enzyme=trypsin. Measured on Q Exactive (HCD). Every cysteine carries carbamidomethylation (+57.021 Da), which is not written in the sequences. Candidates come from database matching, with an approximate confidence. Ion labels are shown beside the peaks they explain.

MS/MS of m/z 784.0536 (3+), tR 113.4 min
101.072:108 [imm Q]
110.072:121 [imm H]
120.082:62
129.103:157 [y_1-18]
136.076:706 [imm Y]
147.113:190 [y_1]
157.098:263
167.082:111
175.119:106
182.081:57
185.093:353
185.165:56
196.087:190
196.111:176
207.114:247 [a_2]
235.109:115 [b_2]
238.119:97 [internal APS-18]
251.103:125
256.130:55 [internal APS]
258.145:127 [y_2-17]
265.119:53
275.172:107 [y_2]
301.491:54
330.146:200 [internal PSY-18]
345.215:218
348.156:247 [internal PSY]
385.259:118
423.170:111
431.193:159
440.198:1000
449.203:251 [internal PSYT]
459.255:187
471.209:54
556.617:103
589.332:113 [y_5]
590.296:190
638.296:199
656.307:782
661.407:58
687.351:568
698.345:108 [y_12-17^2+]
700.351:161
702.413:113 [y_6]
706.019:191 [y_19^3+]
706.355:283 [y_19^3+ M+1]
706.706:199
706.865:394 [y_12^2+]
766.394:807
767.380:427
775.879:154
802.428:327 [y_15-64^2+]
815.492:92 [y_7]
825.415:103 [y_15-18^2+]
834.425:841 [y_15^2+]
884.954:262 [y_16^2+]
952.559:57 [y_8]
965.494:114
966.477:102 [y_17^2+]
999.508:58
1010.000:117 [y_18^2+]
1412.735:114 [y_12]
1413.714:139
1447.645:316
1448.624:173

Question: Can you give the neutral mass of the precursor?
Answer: With 1.00728 as the proton mass, (m/z − 1.00728) × 3 = 2349.139 Da.

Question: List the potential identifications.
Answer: {"YAPSYTPSAPM[+15.9949]DTHLLSNIQK": 0.99}